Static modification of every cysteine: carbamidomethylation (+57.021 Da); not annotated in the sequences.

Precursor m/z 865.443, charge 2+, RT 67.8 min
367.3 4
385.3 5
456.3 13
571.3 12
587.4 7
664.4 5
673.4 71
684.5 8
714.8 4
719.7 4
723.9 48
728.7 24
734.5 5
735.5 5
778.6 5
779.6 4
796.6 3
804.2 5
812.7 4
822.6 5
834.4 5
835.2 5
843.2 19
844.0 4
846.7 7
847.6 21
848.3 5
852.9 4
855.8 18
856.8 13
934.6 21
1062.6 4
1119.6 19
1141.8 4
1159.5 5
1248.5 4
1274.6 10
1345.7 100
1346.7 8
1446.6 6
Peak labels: 456.3: y3 +QFR[Label:13C(6)]; 571.3: y4 +D; 684.5: y5 +L; 847.6: y6 +Y; 934.6: y7 +S; 1062.6: y8 +Q; 1119.6: y9 +G; 1248.5: y10 +E; 1345.7: y11 +P; 673.4: y11²⁺; 1446.6: y12 +T; 723.9: y12²⁺; 385.3: b4; 796.6: b8; 1159.5: b11 +SYL; 1274.6: b12 +D; 664.4: y11-H2O²⁺; 367.3: b4-H2O; 778.6: b8-H2O; 1141.8: b11-H2O; 1346.7: y11 M+1
Proposed peptide: LGITPEGQSYLDQFR[Label:13C(6)], probability 0.99
Chemical formula: C71[13C]6H118N20O25
Monoisotopic mass: 1728.8778 Da
Share of listed intensity explained: 72%
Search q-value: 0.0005
Protein: WASH complex subunit 4 (Washc4, Q3UMB9)
Protein positions: 899-913
Protein's organism: Mus musculus

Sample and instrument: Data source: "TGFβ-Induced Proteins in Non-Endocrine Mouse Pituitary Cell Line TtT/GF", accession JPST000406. Sample source (organism): Mus musculus. Recorded for this sample: strain: TtT/GF; material: cultured cells; silac mix: vehicle (light) and TGFβ (heavy); fraction: fraction 3. Protein digestion was performed with trypsin. Tandem mass spectra were obtained on LTQ Orbitrap. Fragment tolerance: 0.5 m/z.